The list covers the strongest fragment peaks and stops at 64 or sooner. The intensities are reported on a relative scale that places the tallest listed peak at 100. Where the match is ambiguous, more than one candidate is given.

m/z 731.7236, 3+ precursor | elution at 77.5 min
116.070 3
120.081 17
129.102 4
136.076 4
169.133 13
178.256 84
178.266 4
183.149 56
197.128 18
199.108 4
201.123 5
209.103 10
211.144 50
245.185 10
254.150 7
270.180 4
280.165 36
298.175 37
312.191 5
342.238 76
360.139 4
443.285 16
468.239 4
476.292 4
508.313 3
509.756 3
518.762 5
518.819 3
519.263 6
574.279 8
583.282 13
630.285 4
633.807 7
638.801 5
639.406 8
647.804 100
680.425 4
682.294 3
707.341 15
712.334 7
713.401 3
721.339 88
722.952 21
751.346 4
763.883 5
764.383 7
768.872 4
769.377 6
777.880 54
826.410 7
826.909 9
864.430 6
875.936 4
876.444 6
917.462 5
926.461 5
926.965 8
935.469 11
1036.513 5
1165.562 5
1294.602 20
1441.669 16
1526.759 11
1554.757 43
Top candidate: AHGERAELATEEFLPVTPIL (confidence 99%)
Elemental formula: C99H157N25O31 | Calculated mass: 2192.1477 Da | Backbone bonds with an ion: 13 of 19 | Organism: Homo sapiens | Order not shown by the fragments: A1-H2, G3-E7
Fragment matches: imm F 120.081, int(PV-CO) 169.133, int(LP-CO) 183.149, int(PV) 197.128, int(TP) 199.108, int(VT) 201.123, b2+ 209.103, int(LP) 211.144, y2+ 245.185, int(PVT-H2O) 280.165, int(PVT) 298.175, int(TPI) 312.191, y3+ 342.238, int(TEE) 360.139, y4+ 443.285, b9++ 468.239, int(PVTPI) 508.313, b10-H2O++ 509.756, b10++ 518.762, b10++ M+1 519.263, b11-H2O++ 574.279, b11++ 583.282, b12-H2O++ 638.801, y6+ 639.406, b12++ 647.804, b13-H2O++ 712.334, b13++ 721.339, b7+ 751.346, b14-H2O++ 768.872, b14-H2O++ M+1 769.377, b14++ 777.880, b15++ 826.410, b15++ M+1 826.909, b8+ 864.430, b16++ 875.936, b16++ M+1 876.444, b9-H2O+ 917.462, b17++ 926.461, b17++ M+1 926.965, b9+ 935.469, b10+ 1036.513, b11+ 1165.562, b12+ 1294.602, b13+ 1441.669, a14+ 1526.759, b14+ 1554.757

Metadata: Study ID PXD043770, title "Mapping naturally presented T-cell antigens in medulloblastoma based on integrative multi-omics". The sample originates from Homo sapiens. Tissue lysed in CHAPS buffer; HLA-I (W6/32) and HLA-II (Tü39/L243) immunoaffinity purification, TFA elution, ultrafiltration; some ZipTip C18 desalted, others direct injection; label-free DDA on Orbitrap Fusion Lumos. Protease: none. How were the spectra acquired? On Orbitrap Fusion Lumos, using HCD.